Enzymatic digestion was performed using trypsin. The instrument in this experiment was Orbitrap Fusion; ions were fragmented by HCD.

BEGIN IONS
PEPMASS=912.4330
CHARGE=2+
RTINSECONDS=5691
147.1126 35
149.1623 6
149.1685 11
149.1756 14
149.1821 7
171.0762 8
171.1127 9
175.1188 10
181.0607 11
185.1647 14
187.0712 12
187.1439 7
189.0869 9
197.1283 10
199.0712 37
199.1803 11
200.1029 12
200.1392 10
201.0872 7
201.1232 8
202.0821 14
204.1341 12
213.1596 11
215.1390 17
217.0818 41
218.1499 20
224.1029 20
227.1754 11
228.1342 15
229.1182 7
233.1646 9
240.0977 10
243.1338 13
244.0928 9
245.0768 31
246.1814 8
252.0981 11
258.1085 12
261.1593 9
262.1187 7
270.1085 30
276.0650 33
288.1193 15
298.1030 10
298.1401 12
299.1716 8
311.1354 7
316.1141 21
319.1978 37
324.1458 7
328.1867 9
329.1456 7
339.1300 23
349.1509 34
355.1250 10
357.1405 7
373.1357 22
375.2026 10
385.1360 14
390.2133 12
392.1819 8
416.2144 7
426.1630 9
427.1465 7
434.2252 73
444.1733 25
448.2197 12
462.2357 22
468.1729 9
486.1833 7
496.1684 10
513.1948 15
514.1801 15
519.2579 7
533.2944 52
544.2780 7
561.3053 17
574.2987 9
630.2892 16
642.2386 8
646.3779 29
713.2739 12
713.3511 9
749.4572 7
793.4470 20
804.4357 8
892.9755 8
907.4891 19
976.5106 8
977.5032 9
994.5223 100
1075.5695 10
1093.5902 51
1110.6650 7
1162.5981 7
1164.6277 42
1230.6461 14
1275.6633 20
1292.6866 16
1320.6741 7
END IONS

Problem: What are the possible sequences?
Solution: ESANEQAVSDFLVDTAK, probability 99%

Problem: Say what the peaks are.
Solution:
147.11: y1
189.09: a2
199.07: b2-H2O
200.14: y2-H2O
201.12: y2-NH3
217.08: b2
218.15: y2
270.11: b3-H2O
288.12: b3
299.17: int(QAV)
311.14: int(EQA-H2O)
319.20: y3
328.19: int(LVD)
329.15: int(EQA)
385.14: b4-NH3
416.21: y4-H2O
434.23: y4
513.19: b5-H2O
514.18: b5-NH3
533.29: y5
574.30: y11-H2O++
642.24: b6-NH3
646.38: y6
713.27: b7-NH3
793.45: y7
977.50: y9-H2O
1275.66: y12-H2O